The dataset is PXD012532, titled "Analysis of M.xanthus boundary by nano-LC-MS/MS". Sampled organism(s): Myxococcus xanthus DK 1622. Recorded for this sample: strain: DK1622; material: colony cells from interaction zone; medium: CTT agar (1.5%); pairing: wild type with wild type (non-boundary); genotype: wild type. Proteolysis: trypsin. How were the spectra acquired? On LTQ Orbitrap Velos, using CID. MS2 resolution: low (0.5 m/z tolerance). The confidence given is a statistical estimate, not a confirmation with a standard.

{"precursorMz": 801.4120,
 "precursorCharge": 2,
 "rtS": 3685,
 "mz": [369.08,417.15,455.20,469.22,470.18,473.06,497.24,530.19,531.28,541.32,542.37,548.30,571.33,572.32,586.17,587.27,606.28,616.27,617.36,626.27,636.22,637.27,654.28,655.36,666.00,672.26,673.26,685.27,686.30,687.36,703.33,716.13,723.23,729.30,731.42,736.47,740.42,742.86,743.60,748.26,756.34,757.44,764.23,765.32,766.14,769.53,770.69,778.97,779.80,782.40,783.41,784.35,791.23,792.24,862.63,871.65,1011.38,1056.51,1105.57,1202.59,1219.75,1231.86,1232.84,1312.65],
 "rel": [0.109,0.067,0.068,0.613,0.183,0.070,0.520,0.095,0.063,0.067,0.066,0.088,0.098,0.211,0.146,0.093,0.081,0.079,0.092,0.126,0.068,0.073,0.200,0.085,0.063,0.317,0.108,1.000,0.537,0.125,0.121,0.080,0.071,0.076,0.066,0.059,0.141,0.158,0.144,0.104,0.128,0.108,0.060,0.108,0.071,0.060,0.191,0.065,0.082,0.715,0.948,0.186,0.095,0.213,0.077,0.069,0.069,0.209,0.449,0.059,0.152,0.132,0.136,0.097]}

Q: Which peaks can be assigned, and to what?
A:
497.24 → y5
626.27 → y6
740.42 → y7
1056.51 → y10
731.42 → b7
862.63 → b8
1105.57 → b10
792.24 → precursor-H2O²⁺

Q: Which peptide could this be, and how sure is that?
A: AVLVYGQMNEPPGAR
Estimated confidence: 99%

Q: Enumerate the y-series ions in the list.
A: y5, y6, y7 and y10.